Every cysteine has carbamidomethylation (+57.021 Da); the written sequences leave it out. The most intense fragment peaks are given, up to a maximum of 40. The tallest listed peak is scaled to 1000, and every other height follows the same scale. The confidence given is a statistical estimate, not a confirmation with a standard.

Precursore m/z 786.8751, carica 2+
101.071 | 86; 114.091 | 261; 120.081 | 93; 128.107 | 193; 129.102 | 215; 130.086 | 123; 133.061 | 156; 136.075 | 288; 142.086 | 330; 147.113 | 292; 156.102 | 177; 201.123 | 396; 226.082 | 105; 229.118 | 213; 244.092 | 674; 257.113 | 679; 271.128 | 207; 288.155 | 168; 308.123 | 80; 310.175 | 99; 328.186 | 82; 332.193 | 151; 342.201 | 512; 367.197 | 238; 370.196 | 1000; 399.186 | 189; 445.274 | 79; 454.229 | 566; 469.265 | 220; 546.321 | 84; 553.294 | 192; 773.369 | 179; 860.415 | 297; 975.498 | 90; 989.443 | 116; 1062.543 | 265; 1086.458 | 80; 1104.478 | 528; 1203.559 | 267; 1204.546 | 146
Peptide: [+42.0106]-VDLVDESGYVSGYK
Chance of being right: 0.99
PTMs: acetylation on the N-terminus; Precursor error: +0.1 ppm; Source protein: Tubulin polymerization-promoting protein (TPPP, O94811); Stretches of unproven order: D5-E6, S7-Y9
What each peak is:
101.071 | 86 (none); 114.091 | 261 (a(1)); 120.081 | 93 (none); 128.107 | 193 (none); 129.102 | 215 (y(1)-H2O); 130.086 | 123 (y(1)-NH3); 133.061 | 156 (none); 136.075 | 288 (Imm-Y); 142.086 | 330 (b(1)); 147.113 | 292 (y(1)); 156.102 | 177 (none); 201.123 | 396 (none); 226.082 | 105 (none); 229.118 | 213 (a(2)); 244.092 | 674 (none); 257.113 | 679 (b(2)); 271.128 | 207 (none); 288.155 | 168 (none); 308.123 | 80 (internal-SGY); 310.175 | 99 (y(2)); 328.186 | 82 (internal-DLV); 332.193 | 151 (none); 342.201 | 512 (a(3)); 367.197 | 238 (y(3)); 370.196 | 1000 (b(3)); 399.186 | 189 (none); 445.274 | 79 (none); 454.229 | 566 (y(4)); 469.265 | 220 (b(4)); 546.321 | 84 (none); 553.294 | 192 (y(5)); 773.369 | 179 (none); 860.415 | 297 (y(8)); 975.498 | 90 (none); 989.443 | 116 (none); 1062.543 | 265 (none); 1086.458 | 80 (none); 1104.478 | 528 (y(10)); 1203.559 | 267 (y(11)); 1204.546 | 146 (none)

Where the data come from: The analysed material came from Homo sapiens. The sample: run type: fraction series; material: post-mortem brain tissue; clinical group: dementia; fraction: ERLIC fraction 14. Protease used: trypsin. Spectra were acquired by HCD fragmentation.